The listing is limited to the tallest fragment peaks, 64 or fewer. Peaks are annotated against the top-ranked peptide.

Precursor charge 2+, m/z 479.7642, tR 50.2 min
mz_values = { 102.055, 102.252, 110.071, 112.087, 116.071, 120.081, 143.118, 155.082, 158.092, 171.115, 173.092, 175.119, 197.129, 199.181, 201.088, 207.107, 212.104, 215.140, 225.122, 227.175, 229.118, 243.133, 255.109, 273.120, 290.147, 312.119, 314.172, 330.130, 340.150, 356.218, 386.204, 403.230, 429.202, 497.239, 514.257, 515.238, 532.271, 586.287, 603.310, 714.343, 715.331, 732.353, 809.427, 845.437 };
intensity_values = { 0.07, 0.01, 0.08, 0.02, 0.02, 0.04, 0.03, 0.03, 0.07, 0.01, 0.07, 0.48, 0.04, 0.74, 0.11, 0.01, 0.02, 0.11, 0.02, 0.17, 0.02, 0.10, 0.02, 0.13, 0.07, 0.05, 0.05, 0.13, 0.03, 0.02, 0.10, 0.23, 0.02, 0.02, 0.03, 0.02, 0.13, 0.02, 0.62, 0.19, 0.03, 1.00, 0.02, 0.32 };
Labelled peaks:
- 175.119: y1
- 290.147: y2
- 403.230: y3
- 532.271: y4
- 603.310: y5
- 732.353: y6
- 845.437: y7
- 227.175: b2
- 356.218: b3
- 158.092: y1-NH3
- 273.120: y2-NH3
- 386.204: y3-NH3
- 586.287: y5-NH3
- 714.343: y6-H2O
- 715.331: y6-NH3
- 199.181: a2
- 173.092: internal-EA-CO
- 201.088: internal-EA
- 215.140: internal-LE-CO
- 225.122: internal-LE-H2O
- 229.118: internal-LD
- 243.133: internal-LE
- 312.119: internal-EAE-H2O
- 314.172: internal-LEA
- 330.130: internal-EAE
- 102.055: E immonium
- 112.087: R-NH3 immonium
Proposed sequence: LLEAELDR, firm
Mods: none
Calculated mass: 957.5131 Da
Error: +0.8 ppm
Matched intensity: 92%
Bond coverage: 7 of 7
From protein: Methylmalonyl Co-A mutase-associated GTPase MeaB (meaB, A0A558G8S4)
Position in protein: 325-332
Observed mass: 957.514 Da

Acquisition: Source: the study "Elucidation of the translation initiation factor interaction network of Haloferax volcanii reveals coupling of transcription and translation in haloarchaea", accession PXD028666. This one is from Haloferax volcanii. Conditions of this sample: material: cytoplasmic extract, nickel affinity eluate; extract: His6-tag co-affinity isolation, tryptic digest. Digest: trypsin. Acquired on LTQ Orbitrap Velos with HCD.